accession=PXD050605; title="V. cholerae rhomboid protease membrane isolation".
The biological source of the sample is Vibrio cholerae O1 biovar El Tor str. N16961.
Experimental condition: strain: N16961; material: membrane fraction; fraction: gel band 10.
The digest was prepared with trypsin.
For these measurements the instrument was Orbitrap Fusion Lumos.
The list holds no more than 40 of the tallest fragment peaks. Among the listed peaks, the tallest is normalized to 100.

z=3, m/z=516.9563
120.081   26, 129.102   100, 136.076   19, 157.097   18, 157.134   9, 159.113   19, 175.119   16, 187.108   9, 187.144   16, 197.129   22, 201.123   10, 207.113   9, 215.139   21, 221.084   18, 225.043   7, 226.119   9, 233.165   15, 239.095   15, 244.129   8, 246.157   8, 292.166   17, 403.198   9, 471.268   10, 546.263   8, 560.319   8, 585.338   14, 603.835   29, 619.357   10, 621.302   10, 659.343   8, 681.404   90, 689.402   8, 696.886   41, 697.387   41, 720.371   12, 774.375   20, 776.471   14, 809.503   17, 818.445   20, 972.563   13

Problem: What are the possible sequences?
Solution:
#1 GVSVSFYKPIAQPR	99%

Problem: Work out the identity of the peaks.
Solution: 175.119 -> y_1 | 471.268 -> y_4 | 681.404 -> y_6 | 809.503 -> y_7 | 972.563 -> y_8 | 560.319 -> y_9^2 | 603.835 -> y_10^2 | 696.886 -> y_12^2 | 157.097 -> b_2 | 244.129 -> b_3 | 226.119 -> b_3-18 | 129.102 -> a_2 | 159.113 -> internal VS-28 | 187.108 -> internal VS | 292.166 -> internal YK | 120.081 -> F immonium | 136.076 -> Y immonium | 697.387 -> y_12^2 13C

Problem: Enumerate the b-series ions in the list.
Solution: b2 and b3.

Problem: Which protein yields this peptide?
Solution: Phosphate acetyltransferase (pta, Q9KT08), residues 31 to 44.

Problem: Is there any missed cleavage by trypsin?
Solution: None.

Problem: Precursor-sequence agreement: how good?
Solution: Calculated m/z: 516.9559; error: +0.7 ppm.